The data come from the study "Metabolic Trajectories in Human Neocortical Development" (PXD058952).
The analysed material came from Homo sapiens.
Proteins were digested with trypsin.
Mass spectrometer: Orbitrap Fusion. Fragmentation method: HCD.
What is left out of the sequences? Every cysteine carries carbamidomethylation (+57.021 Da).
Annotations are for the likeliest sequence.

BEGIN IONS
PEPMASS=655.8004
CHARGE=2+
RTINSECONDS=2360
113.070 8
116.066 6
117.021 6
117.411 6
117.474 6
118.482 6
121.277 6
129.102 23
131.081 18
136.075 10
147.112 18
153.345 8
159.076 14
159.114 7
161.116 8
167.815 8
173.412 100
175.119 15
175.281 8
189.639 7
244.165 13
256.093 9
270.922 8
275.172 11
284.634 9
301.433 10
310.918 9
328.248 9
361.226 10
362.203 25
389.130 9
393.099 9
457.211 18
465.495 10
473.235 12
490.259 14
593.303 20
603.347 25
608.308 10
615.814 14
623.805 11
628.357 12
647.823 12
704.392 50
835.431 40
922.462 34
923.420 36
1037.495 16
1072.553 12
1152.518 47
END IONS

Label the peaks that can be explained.
  129.102 y1-H2O
  131.081 a2
  147.112 y1
  159.076 b2
  256.093 b3-H2O
  275.172 y2
  362.203 y3
  389.130 b4
  473.235 y4-NH3
  490.259 y4
  603.347 y5
  704.392 y6
  835.431 y7
  922.462 y8
  1037.495 y9
  1152.518 y10

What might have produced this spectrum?
GTDDSMTLQSQK
Conf.: almost certain, 99%

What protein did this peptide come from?
Histone deacetylase complex subunit SAP18 (SAP18, O00422), residues 115 to 126.

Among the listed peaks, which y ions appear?
y1, y2, y3, y4, y5, y6, y7, y8, y9 and y10.

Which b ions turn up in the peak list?
b2 and b4.

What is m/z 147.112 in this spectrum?
Assignment for m/z 147.112: y1, i.e. the last residue (K), charge 1+.